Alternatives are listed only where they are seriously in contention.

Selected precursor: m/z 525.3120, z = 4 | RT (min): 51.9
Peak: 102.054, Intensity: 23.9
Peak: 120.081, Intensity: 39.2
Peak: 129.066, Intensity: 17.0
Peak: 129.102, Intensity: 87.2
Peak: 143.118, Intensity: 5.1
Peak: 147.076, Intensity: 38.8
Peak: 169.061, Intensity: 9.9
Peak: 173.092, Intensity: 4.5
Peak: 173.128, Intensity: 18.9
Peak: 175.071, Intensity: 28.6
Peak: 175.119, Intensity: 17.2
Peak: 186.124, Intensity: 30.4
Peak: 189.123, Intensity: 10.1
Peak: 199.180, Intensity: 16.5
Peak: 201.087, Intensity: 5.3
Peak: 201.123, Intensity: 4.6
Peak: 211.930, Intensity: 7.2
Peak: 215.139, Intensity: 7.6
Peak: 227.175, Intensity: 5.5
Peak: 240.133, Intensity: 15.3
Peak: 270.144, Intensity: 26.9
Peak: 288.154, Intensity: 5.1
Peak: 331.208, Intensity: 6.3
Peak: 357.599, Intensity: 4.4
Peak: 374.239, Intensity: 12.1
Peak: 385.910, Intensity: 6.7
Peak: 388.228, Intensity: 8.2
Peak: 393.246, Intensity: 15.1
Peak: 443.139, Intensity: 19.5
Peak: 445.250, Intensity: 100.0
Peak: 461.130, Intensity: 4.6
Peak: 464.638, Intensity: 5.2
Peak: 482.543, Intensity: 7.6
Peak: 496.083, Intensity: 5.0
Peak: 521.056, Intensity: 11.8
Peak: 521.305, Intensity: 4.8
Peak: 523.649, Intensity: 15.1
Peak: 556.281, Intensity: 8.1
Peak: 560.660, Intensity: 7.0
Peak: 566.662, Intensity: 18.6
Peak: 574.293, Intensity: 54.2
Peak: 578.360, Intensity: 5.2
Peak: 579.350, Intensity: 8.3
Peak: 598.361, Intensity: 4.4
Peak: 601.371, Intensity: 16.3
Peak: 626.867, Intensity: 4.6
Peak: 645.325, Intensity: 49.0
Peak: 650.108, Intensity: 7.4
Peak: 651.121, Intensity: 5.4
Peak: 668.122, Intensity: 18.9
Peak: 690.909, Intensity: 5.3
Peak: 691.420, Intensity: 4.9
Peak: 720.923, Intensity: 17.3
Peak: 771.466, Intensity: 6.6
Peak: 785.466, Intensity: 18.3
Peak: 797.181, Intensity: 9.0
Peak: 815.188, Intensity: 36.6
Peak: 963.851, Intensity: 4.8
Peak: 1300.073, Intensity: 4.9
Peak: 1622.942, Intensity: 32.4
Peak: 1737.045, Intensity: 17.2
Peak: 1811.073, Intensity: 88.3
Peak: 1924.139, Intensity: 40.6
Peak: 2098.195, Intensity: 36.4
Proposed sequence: SSLLEKGLDGAKKAVGGLGKLG - 0.90
Molecular formula: C92H164N26O29
Calculated mass: 2097.2158 Da
Precursor mass error: +1.5 ppm
Explained intensity: 33%
Bond coverage: 10 of 21
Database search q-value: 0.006
Identified fragments: y19 (1811.073) | y20 (1924.139) | a2 (147.076) | b2 (175.071) | b3-18 (270.144) | immonium E (102.054) | y18^3+ (566.662) | y16^2+ (720.923) | y7 (601.371) | y17^3+ (523.649) | y4 (374.239) | parent-17^4+ (521.056) | y2 (189.123) | y13^3+ (385.910) | y9 (771.466) | b14-18^2+ (690.909) | y13^2+ (578.360) | b3 (288.154) | parent-17^4+ M+1 (521.305) | y14-18^2+ (626.867)

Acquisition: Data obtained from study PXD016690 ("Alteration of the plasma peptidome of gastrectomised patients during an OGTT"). Taxonomy: Homo sapiens. Experimental condition: material: blood plasma; extract: acetonitrile precipitation and HLB solid-phase extraction (peptides). These are peptides measured without any protease digest. The instrument used was Q Exactive.